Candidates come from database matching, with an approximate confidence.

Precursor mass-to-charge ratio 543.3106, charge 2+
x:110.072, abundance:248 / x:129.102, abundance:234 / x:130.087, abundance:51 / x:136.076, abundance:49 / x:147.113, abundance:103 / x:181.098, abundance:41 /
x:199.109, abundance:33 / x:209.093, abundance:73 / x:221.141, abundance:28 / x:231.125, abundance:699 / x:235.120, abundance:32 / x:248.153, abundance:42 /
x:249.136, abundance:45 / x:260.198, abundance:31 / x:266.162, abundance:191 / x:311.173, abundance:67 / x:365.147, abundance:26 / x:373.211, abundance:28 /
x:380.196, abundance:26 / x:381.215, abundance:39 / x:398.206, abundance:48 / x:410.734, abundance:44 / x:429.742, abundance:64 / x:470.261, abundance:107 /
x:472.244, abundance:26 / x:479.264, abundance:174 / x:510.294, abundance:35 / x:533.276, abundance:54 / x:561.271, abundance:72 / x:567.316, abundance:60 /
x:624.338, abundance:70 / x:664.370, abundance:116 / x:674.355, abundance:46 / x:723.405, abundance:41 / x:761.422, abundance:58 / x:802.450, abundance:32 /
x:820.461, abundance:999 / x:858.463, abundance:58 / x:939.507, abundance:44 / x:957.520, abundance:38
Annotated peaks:
ion	m/z
y7	820.461
imm H	110.072
y1-H2O	129.102
b2	266.162
y8(2+)	479.264
b8(2+)	470.261
y1	147.113
PVNSY internal	561.271
y5	624.338
PVN internal	311.173
y1-NH3	130.087
imm Y	136.076
PVNS internal	398.206
PVNSYL internal	674.355
b2-NH3	249.136
y7(2+)	410.734
b8	939.507
b2-H2O	248.153
y6	723.405
y8	957.520
y4	510.294
HP internal	235.120
y7-H2O	802.450
y2	260.198
NSY internal	365.147
Top hit: KHPVNSYLK (99%)
Elemental formula: C50H80N14O13; Calculated monoisotopic mass: 1084.6029 Da; Precursor mass error: +3.4 ppm; Bonds covered: 7 of 8; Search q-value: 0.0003; Protein match: Large ribosomal subunit protein eL6 (RpL6, Q9V9W3)
Looks chimeric with: EPPPPPPPEK [z=2] - y3 373.211, y5 567.316, y6 664.370, y7 761.422

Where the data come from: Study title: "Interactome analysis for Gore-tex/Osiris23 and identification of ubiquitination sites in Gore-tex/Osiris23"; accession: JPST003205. The origin of the sample is Drosophila melanogaster. S2 cells transfected with HA- or Flag-tagged Gox; RIPA lysis; immunoprecipitation with antibody magnetic beads; digestion; nanoLC C18 with LTQ-Orbitrap Velos Pro (CID, experiment 1) or Orbitrap Eclipse with Aurora column (HCD, experiments 2-3), data-dependent. Conditions of this sample: strain: Schneider 2 (S2) cells; material: cultured cells; medium: Sf-900II serum-free medium. Protease: trypsin.